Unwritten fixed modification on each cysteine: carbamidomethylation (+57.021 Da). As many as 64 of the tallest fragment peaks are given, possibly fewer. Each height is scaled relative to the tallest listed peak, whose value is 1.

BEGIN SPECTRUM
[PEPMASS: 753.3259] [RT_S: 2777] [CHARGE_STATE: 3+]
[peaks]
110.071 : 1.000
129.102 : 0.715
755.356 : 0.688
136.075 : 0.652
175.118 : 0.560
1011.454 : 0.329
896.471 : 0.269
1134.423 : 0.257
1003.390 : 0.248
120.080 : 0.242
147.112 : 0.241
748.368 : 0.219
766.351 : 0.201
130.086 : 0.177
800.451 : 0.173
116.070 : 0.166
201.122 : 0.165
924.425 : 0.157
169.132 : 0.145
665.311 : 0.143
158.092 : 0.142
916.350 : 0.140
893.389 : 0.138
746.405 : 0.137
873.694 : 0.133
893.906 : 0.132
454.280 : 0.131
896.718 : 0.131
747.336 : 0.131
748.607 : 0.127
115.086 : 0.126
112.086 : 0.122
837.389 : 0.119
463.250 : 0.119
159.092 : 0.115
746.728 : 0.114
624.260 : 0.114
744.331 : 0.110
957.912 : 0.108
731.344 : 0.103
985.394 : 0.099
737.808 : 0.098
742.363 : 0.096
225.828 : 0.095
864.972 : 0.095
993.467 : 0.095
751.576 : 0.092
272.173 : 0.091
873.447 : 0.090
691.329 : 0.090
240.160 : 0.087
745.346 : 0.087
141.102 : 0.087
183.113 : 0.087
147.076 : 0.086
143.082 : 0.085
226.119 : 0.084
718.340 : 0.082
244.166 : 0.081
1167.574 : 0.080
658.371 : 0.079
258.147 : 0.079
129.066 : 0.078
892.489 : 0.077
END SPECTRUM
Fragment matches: 147.112 -> y1+ +K; 463.250 -> y5+; 665.311 -> y7+ +SD; 766.351 -> y8+ +T; 837.389 -> y9+ +A; 924.425 -> y10+ +S; 1011.454 -> y11+ +S; 916.350 -> b8+; 1003.390 -> b9+ +S; 1134.423 -> b10+ +M; 624.260 -> b11++ +I; 129.102 -> y1-H2O+; 130.086 -> y1-NH3+; 201.122 -> y2-NH3+; 985.394 -> b9-H2O+; 737.808 -> b14-H2O++; 747.336 -> precursor-H2O+++; 112.086 -> immonium R-NH3
Peptide call: RDDIEDGDSMISSATSDTGSAK
Assignment confidence: 0.90
PTMs: none
Chemical formula: C87H144N26O42S
Organism: Homo sapiens
Stretches of unproven order: R1-D8, S16-D17, T18-A21

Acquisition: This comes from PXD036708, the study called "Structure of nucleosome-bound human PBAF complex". The sample comes from Homo sapiens. The sample: strain: Expi293F; material: purified recombinant PBAF complex bound to acetylated nucleosome; treatment: DSS cross-linking with ADP-BeF3. Digest: trypsin. Spectra were recorded on Q Exactive using HCD fragmentation.